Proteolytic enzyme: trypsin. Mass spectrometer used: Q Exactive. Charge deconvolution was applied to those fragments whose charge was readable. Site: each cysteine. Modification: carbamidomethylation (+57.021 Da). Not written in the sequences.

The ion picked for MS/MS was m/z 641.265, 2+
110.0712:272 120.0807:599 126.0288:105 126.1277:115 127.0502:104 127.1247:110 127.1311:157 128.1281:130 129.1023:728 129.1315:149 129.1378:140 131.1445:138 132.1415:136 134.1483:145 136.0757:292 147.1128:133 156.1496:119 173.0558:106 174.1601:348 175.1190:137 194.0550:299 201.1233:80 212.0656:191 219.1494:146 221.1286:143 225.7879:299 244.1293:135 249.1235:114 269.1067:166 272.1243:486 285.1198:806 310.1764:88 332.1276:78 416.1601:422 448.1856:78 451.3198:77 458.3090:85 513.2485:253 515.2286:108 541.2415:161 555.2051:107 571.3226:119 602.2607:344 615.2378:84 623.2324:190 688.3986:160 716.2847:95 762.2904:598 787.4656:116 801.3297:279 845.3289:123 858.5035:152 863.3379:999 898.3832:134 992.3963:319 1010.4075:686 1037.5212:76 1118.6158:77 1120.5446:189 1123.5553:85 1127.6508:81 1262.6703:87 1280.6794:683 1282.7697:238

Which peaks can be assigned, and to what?
110.0712 is imm H, 120.0807 is imm F, 173.0558 is b2, 221.1286 is internal FT-28, 244.1293 is a3, 249.1235 is internal FT, 269.1067 is internal MH, 272.1243 is b3, 285.1198 is y2, 416.1601 is y3, 448.1856 is internal TCSV, 515.2286 is y4, 602.2607 is y5, 762.2904 is y6, 845.3289 is y7-18, 863.3379 is y7, 992.3963 is y8-18, 1010.4075 is y8

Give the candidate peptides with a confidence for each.
  GDVFTCSVMHE: 99%

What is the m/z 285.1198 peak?
The peak at m/z 285.1198 is the ion y2, which here means the last 2 residues (HE), charge 1+.

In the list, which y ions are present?
y2, y3, y4, y5, y6, y7 and y8.